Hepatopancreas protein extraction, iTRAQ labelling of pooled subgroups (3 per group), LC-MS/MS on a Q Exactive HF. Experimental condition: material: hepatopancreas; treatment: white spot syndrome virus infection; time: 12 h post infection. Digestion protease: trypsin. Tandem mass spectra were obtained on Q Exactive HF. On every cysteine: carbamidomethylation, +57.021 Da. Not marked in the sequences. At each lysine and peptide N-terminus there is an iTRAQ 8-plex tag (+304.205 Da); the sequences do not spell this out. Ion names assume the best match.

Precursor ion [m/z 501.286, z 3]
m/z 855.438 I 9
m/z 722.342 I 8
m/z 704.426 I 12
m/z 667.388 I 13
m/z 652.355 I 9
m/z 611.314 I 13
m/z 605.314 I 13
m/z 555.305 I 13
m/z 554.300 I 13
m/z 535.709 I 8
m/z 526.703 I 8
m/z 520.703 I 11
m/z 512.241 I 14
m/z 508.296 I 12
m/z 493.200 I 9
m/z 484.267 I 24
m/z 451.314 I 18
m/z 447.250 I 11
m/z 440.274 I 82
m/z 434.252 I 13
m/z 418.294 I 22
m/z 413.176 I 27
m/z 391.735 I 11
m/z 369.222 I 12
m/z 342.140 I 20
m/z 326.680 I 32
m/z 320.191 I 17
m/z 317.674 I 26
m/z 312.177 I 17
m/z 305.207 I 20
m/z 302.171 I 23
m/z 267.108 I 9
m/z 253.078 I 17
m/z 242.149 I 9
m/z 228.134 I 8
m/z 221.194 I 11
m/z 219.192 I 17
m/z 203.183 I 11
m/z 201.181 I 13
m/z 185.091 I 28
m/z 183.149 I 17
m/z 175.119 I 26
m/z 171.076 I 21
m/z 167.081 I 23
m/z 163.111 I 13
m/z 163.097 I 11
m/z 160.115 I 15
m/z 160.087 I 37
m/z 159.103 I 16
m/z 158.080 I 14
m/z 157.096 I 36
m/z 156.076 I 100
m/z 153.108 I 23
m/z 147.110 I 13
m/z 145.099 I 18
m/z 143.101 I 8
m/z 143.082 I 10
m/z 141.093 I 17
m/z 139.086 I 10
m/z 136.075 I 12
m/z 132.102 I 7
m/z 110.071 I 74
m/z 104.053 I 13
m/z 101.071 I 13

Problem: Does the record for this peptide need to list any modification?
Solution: No modifications to list.

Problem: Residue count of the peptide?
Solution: 10 residues.

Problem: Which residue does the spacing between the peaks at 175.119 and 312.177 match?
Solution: The gap comes to 137.058. The residue that fits is histidine (H), residue mass 137.059.

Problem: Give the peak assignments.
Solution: 175.119 y1 | 312.177 y2 | 554.300 y4 | 667.388 y5 | 855.438 y7 | 418.294 b1 | 704.426 b4 | 101.071 Imm-Q | 104.053 Imm-M | 110.071 Imm-H

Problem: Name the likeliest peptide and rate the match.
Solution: ITQGMLIEHR [99%]

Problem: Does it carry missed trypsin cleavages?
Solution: It has none.

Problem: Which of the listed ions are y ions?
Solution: y1, y2, y4, y5 and y7.

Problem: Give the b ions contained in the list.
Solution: b1 and b4.

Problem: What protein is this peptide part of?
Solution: protein acetyllysine N-acetyltransferase (sirt6, A0A3R7Q068), residues 284 to 293.